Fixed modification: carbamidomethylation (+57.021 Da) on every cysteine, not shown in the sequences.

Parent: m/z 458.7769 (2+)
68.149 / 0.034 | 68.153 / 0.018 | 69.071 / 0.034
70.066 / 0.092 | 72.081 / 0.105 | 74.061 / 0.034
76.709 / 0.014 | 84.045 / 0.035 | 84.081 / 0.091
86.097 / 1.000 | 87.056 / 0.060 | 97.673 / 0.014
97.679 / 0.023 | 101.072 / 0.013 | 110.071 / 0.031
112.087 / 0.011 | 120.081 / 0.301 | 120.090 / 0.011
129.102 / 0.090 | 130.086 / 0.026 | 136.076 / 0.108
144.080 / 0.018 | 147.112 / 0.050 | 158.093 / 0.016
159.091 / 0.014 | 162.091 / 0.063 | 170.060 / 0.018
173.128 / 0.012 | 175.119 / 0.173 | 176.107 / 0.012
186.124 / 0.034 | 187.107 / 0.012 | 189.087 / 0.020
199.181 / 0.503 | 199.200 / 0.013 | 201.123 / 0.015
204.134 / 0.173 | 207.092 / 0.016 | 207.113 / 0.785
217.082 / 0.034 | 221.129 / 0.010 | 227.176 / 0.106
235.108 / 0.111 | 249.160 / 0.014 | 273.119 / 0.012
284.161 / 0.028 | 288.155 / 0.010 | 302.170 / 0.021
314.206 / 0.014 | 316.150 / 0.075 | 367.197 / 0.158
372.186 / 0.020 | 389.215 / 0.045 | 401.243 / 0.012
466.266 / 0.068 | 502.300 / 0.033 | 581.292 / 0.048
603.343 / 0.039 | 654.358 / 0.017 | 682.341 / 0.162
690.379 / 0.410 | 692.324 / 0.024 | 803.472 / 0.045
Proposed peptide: IISTIVDR, probability 99%
Error: +0.3 ppm
Share of listed intensity explained: 47%
Cleavages seen: 5 of 7
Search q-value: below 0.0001
From protein: Quinone oxidoreductase-like protein (LtaPh_2311500, A0A640KGB7)
Order not shown by the fragments: V6-D7
Peaks accounted for: y1 175.119 | y3 389.215 | y4 502.300 | y5 603.343 | y6 690.379 | b2 227.176 | b3 314.206 | y1-NH3 158.093 | y2-NH3 273.119 | y3-NH3 372.186 | a2 199.181 | IS-CO internal 173.128 | ST internal 189.087 | IS internal 201.123 | IST-H2O internal 284.161 | IST internal 302.170 | STIV internal 401.243 | imm V 72.081 | imm T 74.061 | imm L/I 86.097 | imm R-NH3 112.087
Likely interfering peptide: SFTDVYGK (2+, m/z 458.72): y1 147.112 | y2 204.134 | b2 235.108 | y3 367.197 | y4 466.266 | y5 581.292 | y6 682.341

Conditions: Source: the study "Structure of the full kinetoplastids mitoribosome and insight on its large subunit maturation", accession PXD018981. The study's record names Leishmania tarentolae and Trypanosoma cruzi cruzi. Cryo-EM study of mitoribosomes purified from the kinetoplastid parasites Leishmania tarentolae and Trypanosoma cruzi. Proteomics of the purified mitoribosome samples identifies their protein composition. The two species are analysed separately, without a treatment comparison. Digestion was done with trypsin. Instrument: Q Exactive, HCD.